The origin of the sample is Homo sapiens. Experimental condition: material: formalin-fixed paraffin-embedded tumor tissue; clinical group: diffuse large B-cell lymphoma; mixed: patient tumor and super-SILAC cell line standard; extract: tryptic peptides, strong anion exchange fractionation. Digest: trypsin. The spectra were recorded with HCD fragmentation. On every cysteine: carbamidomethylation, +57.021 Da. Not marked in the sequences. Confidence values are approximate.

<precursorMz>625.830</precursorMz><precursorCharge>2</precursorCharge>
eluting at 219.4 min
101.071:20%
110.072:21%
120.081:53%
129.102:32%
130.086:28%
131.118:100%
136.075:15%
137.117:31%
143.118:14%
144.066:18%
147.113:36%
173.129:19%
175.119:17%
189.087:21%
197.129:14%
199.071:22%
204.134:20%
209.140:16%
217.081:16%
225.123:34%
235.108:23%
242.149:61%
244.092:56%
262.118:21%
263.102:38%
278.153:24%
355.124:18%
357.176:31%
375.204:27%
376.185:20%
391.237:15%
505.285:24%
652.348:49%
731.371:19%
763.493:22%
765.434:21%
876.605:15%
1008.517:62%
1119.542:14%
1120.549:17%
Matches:
- LQDQIFNLMK as its M+1 isotope (prob. 90%)
Chemical formula: C56H92N14O16S | Theoretical neutral mass: 1248.6536 Da | Species: Homo sapiens | Observed mass: 1249.645 Da (M+1 peak) | Residues whose order the peaks leave open: L1-Q2
Annotated peaks:
y8: 1008.517
b2: 242.149
int(QD): 244.092
imm(F): 120.081
y5: 652.348
y1: 147.113
b2-NH3: 225.123
y1-H2O: 129.102
b3: 357.176
y1-NH3: 130.086
int(IFN): 375.204
y4: 505.285
y2: 278.153
y6: 765.434
int(FN): 262.118
imm(Q): 101.071
y9-NH3 iso1: 1120.549
y3: 391.237
y9-NH3: 1119.542